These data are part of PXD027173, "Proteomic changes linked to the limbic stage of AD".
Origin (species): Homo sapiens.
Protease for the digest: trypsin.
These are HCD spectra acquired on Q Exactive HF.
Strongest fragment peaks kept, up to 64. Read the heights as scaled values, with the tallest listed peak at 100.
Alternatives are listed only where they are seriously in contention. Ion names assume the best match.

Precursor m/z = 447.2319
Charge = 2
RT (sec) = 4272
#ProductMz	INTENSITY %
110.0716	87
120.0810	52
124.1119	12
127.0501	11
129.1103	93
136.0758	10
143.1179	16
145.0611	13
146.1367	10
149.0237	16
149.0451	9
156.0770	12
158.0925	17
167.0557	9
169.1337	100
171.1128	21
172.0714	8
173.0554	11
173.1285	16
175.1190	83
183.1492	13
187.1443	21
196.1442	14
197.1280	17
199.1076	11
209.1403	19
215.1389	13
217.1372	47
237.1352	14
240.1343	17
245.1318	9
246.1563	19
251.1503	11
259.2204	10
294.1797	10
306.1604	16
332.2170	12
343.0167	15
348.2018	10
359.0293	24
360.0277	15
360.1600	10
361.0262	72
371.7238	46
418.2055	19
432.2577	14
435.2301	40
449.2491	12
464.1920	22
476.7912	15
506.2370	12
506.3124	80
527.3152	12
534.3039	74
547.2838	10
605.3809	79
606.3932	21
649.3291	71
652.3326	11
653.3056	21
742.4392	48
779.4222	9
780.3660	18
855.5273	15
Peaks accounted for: 175.1190 -> y1; 435.2301 -> y3; 534.3039 -> y4; 649.3291 -> y5; 780.3660 -> y6; 245.1318 -> b2; 360.1600 -> b3; 158.0925 -> y1-NH3; 418.2055 -> y3-NH3; 217.1372 -> a2; 136.0758 -> Imm-Y
Best hit: LMDVPYR
Chance of being right: 98%
Theoretical neutral mass: 892.4477 Da; Error: +1.8 ppm; Species: Homo sapiens; Specificity: one end was not made by the enzyme; Order not fixed by the main ion series: P5-Y6